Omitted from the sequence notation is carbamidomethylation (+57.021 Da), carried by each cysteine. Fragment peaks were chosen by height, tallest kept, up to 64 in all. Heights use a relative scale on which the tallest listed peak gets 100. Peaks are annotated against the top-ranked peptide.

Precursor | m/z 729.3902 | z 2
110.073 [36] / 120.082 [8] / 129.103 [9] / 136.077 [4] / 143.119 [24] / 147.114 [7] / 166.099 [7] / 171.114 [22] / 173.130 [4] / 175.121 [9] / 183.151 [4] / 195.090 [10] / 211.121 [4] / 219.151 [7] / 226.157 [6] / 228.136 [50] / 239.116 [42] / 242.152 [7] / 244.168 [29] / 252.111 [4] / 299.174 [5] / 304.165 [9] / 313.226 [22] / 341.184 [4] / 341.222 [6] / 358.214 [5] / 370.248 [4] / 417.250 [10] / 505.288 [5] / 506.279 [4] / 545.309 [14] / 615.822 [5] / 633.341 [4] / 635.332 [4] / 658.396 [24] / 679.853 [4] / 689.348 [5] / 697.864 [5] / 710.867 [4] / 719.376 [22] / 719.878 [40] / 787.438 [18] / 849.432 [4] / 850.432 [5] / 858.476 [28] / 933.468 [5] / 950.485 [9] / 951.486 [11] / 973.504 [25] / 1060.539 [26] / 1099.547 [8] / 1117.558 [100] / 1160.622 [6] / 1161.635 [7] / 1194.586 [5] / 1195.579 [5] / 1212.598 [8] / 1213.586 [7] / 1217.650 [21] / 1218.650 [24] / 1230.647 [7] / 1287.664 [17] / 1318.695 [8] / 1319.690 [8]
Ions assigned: a2 143.119; b2 171.114; y1 175.121; b3 228.136; int(LQ) 242.152; int(AGLG) 299.174; y2 304.165; a4 313.226; b4 341.222; y3 417.250; y4 545.309; y11 2+ 615.822; y12-H2O 2+ 635.332; y5 658.396; y13 2+ 679.853; y6 787.438; y7 858.476; y8 973.504; y9 1060.539; y10-H2O 1099.547; y10 1117.558; y11 1230.647; y12 1287.664
Match: VAGLGSDAELQIER - 99%
Elemental formula: C61H104N18O23; Monoisotopic mass: 1456.7522 Da; Precursor error: +9.4 ppm; Share of listed intensity explained: 52%; Cleavages seen: 13 of 13; From protein: Peptidyl-prolyl cis-trans isomerase FKBP9 (FKBP9, O95302); Protein's organism: Homo sapiens

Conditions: The sample was obtained from Homo sapiens. Peptides were fragmented with HCD.